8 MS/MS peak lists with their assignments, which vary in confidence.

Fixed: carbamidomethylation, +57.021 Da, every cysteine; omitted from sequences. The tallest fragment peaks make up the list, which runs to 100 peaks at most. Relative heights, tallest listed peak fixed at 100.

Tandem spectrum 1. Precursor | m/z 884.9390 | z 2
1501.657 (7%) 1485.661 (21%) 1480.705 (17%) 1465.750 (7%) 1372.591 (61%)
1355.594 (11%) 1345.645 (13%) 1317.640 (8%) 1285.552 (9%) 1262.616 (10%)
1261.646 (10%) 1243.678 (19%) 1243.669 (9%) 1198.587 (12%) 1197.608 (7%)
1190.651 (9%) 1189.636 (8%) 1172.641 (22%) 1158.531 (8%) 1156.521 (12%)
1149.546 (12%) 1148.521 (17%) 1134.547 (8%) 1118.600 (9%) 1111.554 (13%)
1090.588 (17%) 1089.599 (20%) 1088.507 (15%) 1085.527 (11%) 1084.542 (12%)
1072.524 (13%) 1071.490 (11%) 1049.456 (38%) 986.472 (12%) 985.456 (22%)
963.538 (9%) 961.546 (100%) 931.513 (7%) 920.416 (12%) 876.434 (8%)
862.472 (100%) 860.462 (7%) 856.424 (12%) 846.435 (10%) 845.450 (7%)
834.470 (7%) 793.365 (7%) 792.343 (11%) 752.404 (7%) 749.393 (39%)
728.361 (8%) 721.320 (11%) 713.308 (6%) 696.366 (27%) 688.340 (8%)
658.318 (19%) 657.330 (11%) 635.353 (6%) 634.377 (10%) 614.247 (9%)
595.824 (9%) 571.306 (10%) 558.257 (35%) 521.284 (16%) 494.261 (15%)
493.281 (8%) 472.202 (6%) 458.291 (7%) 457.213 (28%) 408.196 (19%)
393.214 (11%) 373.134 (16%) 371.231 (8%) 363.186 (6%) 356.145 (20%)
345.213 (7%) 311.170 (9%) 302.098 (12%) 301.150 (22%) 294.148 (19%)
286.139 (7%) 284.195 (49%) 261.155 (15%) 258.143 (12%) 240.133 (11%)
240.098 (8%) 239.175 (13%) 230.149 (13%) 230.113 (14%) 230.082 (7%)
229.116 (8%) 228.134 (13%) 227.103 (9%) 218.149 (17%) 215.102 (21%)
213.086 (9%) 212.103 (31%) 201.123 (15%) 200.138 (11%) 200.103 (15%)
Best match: GLLLSETFIDSFYNK, carrying a sodium ion in place of a proton (+21.982 Da) at an undetermined site
Confidence: 90%
Precursor neutral mass: 1767.863 Da
Fragment annotation:
y2 261.155
b3 284.195
y5 658.318
y14²⁺ 856.424
p-NH3²⁺ 876.434
b10 1111.554
y9 1156.521
b11 1198.587
y10 1285.552
b12 1345.645
y11 1372.591
y12 1485.661

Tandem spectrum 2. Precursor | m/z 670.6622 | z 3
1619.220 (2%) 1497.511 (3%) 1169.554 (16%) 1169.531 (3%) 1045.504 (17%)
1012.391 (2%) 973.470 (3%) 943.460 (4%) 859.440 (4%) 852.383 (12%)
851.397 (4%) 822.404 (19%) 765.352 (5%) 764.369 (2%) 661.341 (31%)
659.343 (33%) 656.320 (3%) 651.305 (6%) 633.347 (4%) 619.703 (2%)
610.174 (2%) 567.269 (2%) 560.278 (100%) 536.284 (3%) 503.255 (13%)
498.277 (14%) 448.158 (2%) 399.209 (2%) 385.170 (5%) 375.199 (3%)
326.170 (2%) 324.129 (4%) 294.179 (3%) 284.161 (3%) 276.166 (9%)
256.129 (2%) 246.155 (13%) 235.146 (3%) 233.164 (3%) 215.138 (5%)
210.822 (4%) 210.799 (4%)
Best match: GRGQVYPTGELSNN[Deamidated]NQFK
Confidence: 85%
Other possibilities: GRGQVYPTGELSNNN[Deamidated]QFK [10%]; GRGQVYPTGELSN[Deamidated]NNQFK [5%]
The site of the modification is ambiguous.
Bond coverage: 10 of 17; Precursor neutral mass: 2008.965 Da; Residues the ladder does not order: G1-Q4, P7-T8, G9-E10, N15-Q16, F17-K18
Fragment annotation (best match):
PTG internal 256.129
y2 294.179
PTGE internal 385.170
b4 399.209
b5 498.277
y4 536.284
y10-H2O²⁺ 567.269
a6 633.347
y5 651.305
b6 661.341
y6 765.352
y7 852.383
b8 859.440
b10 1045.504

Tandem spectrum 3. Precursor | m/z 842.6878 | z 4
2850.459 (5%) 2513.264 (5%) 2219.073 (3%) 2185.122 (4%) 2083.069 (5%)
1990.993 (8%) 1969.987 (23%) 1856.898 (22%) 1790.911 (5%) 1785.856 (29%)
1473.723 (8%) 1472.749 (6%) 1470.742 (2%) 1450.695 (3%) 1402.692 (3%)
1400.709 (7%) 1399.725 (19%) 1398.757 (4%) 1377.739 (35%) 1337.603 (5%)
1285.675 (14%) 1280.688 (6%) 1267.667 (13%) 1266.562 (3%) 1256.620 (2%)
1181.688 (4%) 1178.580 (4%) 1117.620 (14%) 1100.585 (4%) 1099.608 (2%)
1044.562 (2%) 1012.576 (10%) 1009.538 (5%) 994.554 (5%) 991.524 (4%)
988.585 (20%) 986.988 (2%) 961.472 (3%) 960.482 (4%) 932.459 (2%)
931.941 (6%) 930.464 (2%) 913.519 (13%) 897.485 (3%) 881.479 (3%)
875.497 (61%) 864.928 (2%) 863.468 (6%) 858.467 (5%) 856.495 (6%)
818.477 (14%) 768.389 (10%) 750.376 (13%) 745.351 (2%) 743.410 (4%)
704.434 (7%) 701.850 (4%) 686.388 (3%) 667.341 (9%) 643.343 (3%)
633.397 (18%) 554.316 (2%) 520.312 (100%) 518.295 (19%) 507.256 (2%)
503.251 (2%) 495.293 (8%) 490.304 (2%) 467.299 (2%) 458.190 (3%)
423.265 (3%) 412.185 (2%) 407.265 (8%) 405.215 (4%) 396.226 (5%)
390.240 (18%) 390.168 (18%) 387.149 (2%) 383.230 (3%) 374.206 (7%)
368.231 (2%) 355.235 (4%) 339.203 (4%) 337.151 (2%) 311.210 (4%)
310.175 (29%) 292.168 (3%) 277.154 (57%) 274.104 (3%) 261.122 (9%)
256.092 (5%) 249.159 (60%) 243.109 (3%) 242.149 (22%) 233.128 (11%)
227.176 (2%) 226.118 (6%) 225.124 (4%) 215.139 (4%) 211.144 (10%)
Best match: YILQPAGLGVGDTIIAGEEAPYEIGNALPLYK with a sodium ion in place of a proton (+21.982 Da); the site is not settled
Confidence: 90%
Precursor neutral mass: 3366.722 Da
Fragment annotation:
LP internal 211.144
TI internal 215.139
QP internal 226.118
IL internal 227.176
PY-CO internal 233.128
LQ internal 242.149
GNA internal 243.109
a2 249.159
GDT-H2O internal 256.092
PY internal 261.122
GDT internal 274.104
b2 277.154
y2-H2O 292.168
y2 310.175
LQP internal 339.203
ILQ internal 355.235
PLY internal 374.206
PYE internal 390.168
b3 390.240
NALP internal 396.226
y3 423.265
a4 490.304
PAGLGV internal 495.293
PYEI internal 503.251
b4 518.295
y4 520.312
y5 633.397
b6 686.388
y6 704.434
b7 743.410
y7 818.477
b8 856.495
y8-NH3 858.467
y15²⁺ 864.928
y8 875.497
b9 913.519
y9 988.585
b10-H2O 994.554
b10 1012.576
y10-H2O 1099.608
y10-NH3 1100.585
y10 1117.620
y22²⁺ 1178.580
y24²⁺ 1256.620
b13-H2O 1267.667
y11 1280.688
b13 1285.675
y12 1377.739
b14 1398.757
y16 1785.856
y17 1856.898
y18 1969.987
b20 1990.993
y19 2083.069
y28 2850.459

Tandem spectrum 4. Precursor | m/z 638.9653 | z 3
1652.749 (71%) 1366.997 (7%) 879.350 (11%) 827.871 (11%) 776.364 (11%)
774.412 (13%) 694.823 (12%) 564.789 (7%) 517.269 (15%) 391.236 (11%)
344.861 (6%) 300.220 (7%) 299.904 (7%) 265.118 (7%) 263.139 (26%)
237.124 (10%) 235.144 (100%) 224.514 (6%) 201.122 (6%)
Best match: YVTYATFTGDASVLNDR + a sodium ion in place of a proton (+21.982 Da) (site open)
Confidence: 40%
Precursor neutral mass: 1913.874 Da
Fragment annotation:
VT internal 201.122
a2 235.144
TY-CO internal 237.124
b2 263.139
TY internal 265.118
y4 517.269
y13²⁺ 694.823
y7 774.412
y14²⁺ 776.364
y15 1652.749

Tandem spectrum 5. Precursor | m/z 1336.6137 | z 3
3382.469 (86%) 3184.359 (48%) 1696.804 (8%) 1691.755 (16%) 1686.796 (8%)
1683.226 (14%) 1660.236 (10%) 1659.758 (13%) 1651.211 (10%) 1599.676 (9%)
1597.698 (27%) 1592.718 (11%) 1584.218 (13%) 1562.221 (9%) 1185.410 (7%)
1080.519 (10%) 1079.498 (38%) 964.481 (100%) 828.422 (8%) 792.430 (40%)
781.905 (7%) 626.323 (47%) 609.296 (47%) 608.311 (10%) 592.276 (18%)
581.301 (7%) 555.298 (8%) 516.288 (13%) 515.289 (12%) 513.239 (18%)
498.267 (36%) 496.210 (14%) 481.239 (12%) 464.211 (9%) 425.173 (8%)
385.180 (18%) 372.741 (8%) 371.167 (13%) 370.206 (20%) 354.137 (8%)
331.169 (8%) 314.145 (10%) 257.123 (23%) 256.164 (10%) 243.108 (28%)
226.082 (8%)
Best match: IAANQQPTPSSSTNTSGTSEHQSVGNM[Oxidation]SLN[Deamidated]GDLYNQVR
Confidence: 90%
Bond coverage: 11 of 37; Precursor neutral mass: 4006.819 Da; Residues the ladder does not order: I1-A3, P7-T8, P9-S23, G25-L29, G31-D32, L33-Y34, N35-R38
Fragment annotation:
NQ internal 243.108
b3 256.164
QQ internal 257.123
ANQ internal 314.145
SEH internal 354.137
b4 370.206
NQQ internal 371.167
AANQ internal 385.180
b5-NH3 481.239
b5 498.267
y4 516.288
b6-H2O 608.311
b6-NH3 609.296
b6 626.323
y6 792.430
y8 964.481
y9 1079.498
y30-NH3²⁺ 1584.218
y30²⁺ 1592.718
y14 1597.698
b32-H2O²⁺ 1599.676
y32-CH4SO²⁺ 1659.758
y32-NH3²⁺ 1683.226
y32²⁺ 1691.755
y15 1696.804
y30 3184.359
y32 3382.469

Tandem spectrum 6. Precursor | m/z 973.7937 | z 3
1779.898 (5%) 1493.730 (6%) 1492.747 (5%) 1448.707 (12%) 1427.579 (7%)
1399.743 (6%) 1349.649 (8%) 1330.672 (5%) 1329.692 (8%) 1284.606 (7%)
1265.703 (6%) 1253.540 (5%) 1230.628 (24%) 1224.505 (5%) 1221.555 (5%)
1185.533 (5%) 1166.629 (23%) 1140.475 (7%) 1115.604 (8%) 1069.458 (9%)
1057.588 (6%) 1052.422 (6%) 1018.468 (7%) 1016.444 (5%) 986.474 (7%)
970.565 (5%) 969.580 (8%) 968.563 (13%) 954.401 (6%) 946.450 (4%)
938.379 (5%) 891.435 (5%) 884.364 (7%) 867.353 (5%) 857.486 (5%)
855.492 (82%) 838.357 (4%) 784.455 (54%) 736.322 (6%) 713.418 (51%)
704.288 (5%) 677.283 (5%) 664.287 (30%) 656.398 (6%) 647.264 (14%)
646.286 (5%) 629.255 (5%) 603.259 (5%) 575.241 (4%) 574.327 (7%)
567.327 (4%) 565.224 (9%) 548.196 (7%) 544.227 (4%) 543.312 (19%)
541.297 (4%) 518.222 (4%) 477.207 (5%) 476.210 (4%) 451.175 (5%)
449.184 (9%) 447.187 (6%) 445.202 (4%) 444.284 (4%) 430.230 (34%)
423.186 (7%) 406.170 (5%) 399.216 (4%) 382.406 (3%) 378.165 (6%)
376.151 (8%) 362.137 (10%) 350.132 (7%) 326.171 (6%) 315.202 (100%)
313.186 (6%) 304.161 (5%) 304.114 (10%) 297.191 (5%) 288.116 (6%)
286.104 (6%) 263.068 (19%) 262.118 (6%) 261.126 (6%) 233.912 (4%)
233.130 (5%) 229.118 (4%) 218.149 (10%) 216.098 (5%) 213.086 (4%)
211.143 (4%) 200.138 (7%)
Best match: SANFSMGYN[Deamidated]ATTGQYEDLIAAGIIDPAK
Confidence: 40%
Other possibilities: SAN[Deamidated]FSMGYNATTGQYEDLIAAGIIDPAK [35%]; SANFSMGYNATTGQ[Deamidated]YEDLIAAGIIDPAK [10%]
Precursor neutral mass: 2918.359 Da
Fragment annotation (best match):
y2-H2O 200.138
y2 218.149
N[Deamidated]AT internal 288.116
y3-H2O 297.191
IAAG internal 313.186
y3 315.202
IDP internal 326.171
YN[Deamidated]A internal 350.132
y4 430.230
y5 543.312
y6 656.398
y7 713.418
y8 784.455
y9 855.492

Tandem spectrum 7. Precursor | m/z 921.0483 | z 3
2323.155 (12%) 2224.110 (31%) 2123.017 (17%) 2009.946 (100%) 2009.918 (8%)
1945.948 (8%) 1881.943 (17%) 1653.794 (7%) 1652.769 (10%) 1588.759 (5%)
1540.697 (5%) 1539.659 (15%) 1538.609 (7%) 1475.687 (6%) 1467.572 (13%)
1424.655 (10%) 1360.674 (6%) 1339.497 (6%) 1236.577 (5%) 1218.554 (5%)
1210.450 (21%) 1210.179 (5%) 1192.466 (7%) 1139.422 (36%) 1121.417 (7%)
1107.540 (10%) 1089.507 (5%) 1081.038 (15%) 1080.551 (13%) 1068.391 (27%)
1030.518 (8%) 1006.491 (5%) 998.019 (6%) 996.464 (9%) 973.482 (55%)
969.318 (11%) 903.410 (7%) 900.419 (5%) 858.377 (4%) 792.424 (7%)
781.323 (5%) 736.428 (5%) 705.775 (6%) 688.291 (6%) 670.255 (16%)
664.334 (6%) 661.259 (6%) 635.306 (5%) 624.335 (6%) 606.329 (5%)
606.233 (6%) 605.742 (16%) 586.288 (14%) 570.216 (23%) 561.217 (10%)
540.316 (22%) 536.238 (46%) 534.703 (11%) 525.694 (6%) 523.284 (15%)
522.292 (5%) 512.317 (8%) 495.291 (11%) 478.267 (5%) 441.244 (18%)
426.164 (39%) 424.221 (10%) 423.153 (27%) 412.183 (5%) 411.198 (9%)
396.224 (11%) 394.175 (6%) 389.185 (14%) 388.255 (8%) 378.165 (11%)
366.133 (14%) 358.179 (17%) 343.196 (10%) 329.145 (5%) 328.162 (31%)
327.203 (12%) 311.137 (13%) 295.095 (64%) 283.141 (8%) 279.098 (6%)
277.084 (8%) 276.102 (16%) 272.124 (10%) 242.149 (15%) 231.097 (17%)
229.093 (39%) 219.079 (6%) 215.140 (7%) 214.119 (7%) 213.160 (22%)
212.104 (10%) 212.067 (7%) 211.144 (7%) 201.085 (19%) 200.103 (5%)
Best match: AVATGMM[Dioxidation]SGDDAAEAGAYFDYVIGAM[Oxidation]E
Confidence: 45%
Other possibilities: AVATGM[Dioxidation]MSGDDAAEAGAYFDYVIGAM[Oxidation]E [40%]
The site of the modification is ambiguous.
Precursor neutral mass: 2760.123 Da
Fragment annotation (best match):
AGA internal 200.103
y2-CH4SO 231.097
b3 242.149
AAE internal 272.124
GAM[Oxidation] internal 276.102
y2-H2O 277.084
y2 295.095
AEAG internal 329.145
b4 343.196
y3 366.133
DYV internal 378.165
IGAM[Oxidation] internal 389.185
y4 423.153
YFD internal 426.164
y5 536.238
y6 635.306
b8 781.323
y9-CH4SO 996.464
b11 1068.391
b12-H2O 1121.417
b12 1139.422
b13-H2O 1192.466
b14 1339.497
b16 1467.572
b17 1538.609

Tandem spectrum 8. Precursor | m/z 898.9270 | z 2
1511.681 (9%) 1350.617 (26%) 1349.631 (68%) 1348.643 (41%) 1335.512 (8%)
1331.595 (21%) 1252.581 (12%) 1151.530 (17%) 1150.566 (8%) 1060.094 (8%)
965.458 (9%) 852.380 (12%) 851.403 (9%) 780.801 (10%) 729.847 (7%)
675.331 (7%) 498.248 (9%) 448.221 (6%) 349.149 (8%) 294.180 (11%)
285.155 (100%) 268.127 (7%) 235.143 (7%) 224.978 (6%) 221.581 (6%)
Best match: GQVYPTGELSN[Deamidated]NNQFK
Confidence: 30%
Other possibilities: GQVYPTGELSNNN[Deamidated]QFK [30%]; GQVYPTGELSNN[Deamidated]NQFK [25%]
The site of the modification is ambiguous.
Precursor neutral mass: 1795.839 Da
Fragment annotation (best match):
b3-NH3 268.127
b3 285.155
y2 294.180
b4 448.221
y7 852.380
y8 965.458
y10 1151.530
y11 1252.581
y12 1349.631

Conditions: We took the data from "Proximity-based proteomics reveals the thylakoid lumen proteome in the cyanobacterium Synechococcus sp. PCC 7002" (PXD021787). Organisms in this study: Synechococcus sp. and Picosynechococcus sp. PCC 7002. Digestion: trypsin. The peptides were measured on Q Exactive HF-X. Charge deconvolution was applied to those fragments whose charge was readable.